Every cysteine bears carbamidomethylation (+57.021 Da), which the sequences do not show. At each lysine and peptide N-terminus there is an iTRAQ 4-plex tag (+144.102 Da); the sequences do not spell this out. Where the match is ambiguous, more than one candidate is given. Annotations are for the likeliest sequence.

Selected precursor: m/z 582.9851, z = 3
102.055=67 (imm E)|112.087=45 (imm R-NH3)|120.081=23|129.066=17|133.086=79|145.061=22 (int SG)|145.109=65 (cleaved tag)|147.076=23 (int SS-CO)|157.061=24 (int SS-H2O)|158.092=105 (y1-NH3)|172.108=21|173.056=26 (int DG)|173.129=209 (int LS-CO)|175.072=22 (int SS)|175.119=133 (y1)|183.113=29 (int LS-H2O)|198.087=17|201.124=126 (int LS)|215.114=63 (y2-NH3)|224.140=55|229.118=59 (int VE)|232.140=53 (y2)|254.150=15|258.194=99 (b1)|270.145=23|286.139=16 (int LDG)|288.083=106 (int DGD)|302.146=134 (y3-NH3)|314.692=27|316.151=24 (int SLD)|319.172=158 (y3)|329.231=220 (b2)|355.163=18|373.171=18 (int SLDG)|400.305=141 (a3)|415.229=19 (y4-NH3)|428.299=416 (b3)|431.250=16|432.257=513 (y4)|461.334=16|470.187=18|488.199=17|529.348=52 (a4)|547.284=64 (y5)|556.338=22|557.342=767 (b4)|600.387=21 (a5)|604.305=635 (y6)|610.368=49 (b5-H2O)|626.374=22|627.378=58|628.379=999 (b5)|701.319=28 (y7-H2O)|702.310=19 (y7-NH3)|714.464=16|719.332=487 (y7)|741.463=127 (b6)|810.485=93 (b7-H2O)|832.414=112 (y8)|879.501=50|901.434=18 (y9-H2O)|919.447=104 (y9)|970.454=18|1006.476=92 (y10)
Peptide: LAVEALSSLDGDLSGR, almost certain, 99%
Calculated mass: 1745.9281 Da
Bond coverage: 15 of 15
Protein match: Creatine kinase B-type (Ckb, Q04447)
Taxon: Mus musculus

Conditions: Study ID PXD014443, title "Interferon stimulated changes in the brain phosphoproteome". Organism of origin: Mus musculus. Sample conditions: material: primary astrocytes; extract: singly phosphorylated peptides; fraction: 2. Digestion protease: trypsin. Instrument: Q Exactive.